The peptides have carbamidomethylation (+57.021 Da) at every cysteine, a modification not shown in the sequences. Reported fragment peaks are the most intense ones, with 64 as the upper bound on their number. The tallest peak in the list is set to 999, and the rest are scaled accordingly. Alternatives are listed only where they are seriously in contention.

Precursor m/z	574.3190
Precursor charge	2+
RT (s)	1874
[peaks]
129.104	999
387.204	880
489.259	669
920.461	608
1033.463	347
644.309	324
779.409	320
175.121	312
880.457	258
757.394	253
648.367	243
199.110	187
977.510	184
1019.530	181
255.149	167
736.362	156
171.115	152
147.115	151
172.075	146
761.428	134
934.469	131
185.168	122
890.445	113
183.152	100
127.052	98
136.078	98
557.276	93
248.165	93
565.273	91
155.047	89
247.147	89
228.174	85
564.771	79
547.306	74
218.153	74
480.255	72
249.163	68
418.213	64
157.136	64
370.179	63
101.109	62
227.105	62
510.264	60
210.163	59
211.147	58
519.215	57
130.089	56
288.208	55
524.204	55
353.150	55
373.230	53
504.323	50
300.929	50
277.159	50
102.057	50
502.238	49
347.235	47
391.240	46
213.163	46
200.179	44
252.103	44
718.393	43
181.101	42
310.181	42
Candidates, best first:
1. KVYLAADPDR (prob. 0.99)
Modifications: none
Formula: C51H82N14O16
Theoretical neutral mass: 1146.6033 Da
Precursor mass error: +17.5 ppm
Explained intensity: 35%
Bonds covered: 7 of 9
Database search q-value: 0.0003
Precursor neutral mass: 1146.623 Da
Assigned peaks: [(387.204, "y3"), (920.461, "y8"), (644.309, "y6"), (175.121, "y1"), (757.394, "y7"), (1019.530, "y9"), (761.428, "b7"), (136.078, "imm Y"), (228.174, "b2"), (370.179, "y3-NH3"), (101.109, "a1"), (510.264, "y9++"), (210.163, "b2-H2O"), (211.147, "b2-NH3"), (373.230, "b3-H2O"), (504.323, "b4"), (502.238, "y4"), (391.240, "b3"), (200.179, "a2")]
Probable co-eluting peptide: GNPTMTAEVTK, charge 2, m/z 574.79; its peaks: y1 147.115, b2 172.075, y2 248.165, y3 347.235, y6 648.367, y7 779.409, y8 880.457, y9 977.510

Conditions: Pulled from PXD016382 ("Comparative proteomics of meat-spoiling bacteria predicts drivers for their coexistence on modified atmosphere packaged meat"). Conditions of this sample: material: bacterial cells; medium: meat simulation medium; time: exponential growth phase. Proteolysis was carried out with trypsin. Recorded with HCD fragmentation (instrument: Q Exactive HF-X).